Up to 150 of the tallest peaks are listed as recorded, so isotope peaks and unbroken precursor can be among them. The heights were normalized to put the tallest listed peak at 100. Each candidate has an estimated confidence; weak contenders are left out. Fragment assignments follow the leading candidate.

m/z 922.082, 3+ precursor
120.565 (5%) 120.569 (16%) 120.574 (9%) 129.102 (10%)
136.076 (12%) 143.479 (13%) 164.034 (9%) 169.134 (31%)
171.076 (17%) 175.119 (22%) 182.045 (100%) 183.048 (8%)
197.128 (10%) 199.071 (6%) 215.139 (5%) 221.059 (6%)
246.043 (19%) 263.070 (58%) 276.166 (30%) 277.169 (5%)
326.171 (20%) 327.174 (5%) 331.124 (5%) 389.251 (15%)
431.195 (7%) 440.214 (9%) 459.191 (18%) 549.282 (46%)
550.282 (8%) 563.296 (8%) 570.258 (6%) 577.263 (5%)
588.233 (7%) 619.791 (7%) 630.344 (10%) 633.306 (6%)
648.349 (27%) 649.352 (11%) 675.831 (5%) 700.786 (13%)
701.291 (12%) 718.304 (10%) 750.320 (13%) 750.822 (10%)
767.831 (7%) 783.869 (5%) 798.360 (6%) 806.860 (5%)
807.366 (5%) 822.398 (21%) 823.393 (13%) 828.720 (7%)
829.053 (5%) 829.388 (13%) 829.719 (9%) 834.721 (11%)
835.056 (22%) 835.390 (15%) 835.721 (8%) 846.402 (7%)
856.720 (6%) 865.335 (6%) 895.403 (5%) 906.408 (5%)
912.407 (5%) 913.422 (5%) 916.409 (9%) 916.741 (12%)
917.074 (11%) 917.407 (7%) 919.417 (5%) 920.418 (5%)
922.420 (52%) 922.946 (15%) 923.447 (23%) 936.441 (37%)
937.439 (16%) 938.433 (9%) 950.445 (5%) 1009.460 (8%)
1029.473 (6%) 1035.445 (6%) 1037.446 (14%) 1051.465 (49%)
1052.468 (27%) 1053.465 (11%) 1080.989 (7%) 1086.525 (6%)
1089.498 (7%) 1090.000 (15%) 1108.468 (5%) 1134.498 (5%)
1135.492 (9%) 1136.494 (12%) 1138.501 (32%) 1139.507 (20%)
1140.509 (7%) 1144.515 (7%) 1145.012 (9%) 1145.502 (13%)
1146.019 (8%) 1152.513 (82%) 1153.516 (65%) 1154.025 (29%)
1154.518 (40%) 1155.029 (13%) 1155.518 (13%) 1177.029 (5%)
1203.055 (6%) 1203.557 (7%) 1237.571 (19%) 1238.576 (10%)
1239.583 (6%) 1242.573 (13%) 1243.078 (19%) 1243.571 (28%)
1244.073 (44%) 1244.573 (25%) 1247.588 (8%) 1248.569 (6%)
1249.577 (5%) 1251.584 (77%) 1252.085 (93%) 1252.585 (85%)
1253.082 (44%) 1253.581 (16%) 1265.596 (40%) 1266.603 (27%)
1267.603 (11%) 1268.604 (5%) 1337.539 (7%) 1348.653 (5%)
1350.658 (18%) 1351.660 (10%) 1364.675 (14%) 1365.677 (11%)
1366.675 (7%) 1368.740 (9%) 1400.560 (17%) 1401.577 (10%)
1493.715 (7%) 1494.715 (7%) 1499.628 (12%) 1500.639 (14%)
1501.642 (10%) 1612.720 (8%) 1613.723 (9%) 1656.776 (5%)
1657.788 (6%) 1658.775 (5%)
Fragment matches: imm Y = 136.08, PV-CO internal = 169.13, y1 = 175.12, PV internal = 197.13, b2-CH4SO = 199.07, LT internal = 215.14, b2 = 263.07, y2 = 276.17, y2 iso1 = 277.17, PVE internal = 326.17, PVE internal iso1 = 327.17, TDN internal = 331.12, y3 = 389.25, a4 = 431.20, PVEN internal = 440.21, b4 = 459.19, y4 = 549.28, y4 iso1 = 550.28, YDKY internal = 570.26, b5 = 588.23, y5-H2O = 630.34, y10^2 = 633.31, y5 = 648.35, y5 iso1 = 649.35, b11^2 = 700.79, b11^2 iso1 = 701.29, PVENYD internal = 718.30, b12^2 = 750.32, b12^2 iso1 = 750.82, b13-NH3^2 = 798.36, b13^2 = 806.86, b13^2 iso1 = 807.37, y6 = 822.40, y20^3 = 834.72, y20^3 iso1 = 835.06, y20^3 iso2 = 835.39, y20^3 iso3 = 835.72, b7 = 865.34, prec-NH3^3 = 916.41, prec-NH3^3 iso1 = 916.74, prec-NH3^3 iso2 = 917.07, prec-NH3^3 iso3 = 917.41, y7-NH3 = 919.42, y7-NH3 iso1 = 920.42, y7 = 936.44, y7 iso1 = 937.44, y15^2 = 950.45, y8 = 1051.47, y8 iso1 = 1052.47, y8 iso2 = 1053.47, b9 = 1108.47, y9-H2O = 1134.50, y9-NH3 = 1135.49, y9-NH3 iso1 = 1136.49, y18-H2O^2 = 1144.52, y18-H2O^2 iso1 = 1145.01, y9 = 1152.51, y9 iso1 = 1153.52, y9 iso2 = 1154.52, y9 iso3 = 1155.52, y19^2 = 1203.06, y19^2 iso1 = 1203.56, y20-H2O^2 = 1242.57, y20-H2O^2 iso1 = 1243.08, y20-H2O^2 iso2 = 1243.57, y20-H2O^2 iso3 = 1244.07, y10-H2O = 1247.59, y10-NH3 = 1248.57, y10-NH3 iso1 = 1249.58, y20^2 = 1251.58, y20^2 iso1 = 1252.09, y20^2 iso2 = 1252.59, y20^2 iso3 = 1253.08, y10 = 1265.60, y10 iso1 = 1266.60, y10 iso2 = 1267.60, y10 iso3 = 1268.60, y11 = 1364.68, y11 iso1 = 1365.68, y11 iso2 = 1366.68, b11 = 1400.56, y12 = 1493.72, y12 iso1 = 1494.72, b12 = 1499.63, b12 iso1 = 1500.64, b12 iso2 = 1501.64, b13 = 1612.72, b13 iso1 = 1613.72, y13 = 1656.78, y13 iso1 = 1657.79
Ranking:
- DM(ox)PVENYDKYEVLTDNC(pam)VC(cam)ITR (confidence 90%)
Mods: oxidation on M2, propionamide on C17 and carbamidomethylation on C19; Matched intensity: 68%; Backbone bonds with an ion: 18 of 21; Source protein: Chromosome condensation protein dpy-27 (dpy-27, P48996); Species: Caenorhabditis elegans; Order not fixed by the main ion series: D1-M2, N6-Y7, D8-K9

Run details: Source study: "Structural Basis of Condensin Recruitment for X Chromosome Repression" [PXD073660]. The sample originates from Caenorhabditis elegans. Sample conditions: treatment: BS3 cross-linking; dose: 0.5 mM BS3; extract: in-gel trypsin digest of cross-linked bands. Protein digestion was performed with trypsin. For these measurements the instrument was Orbitrap Ascend.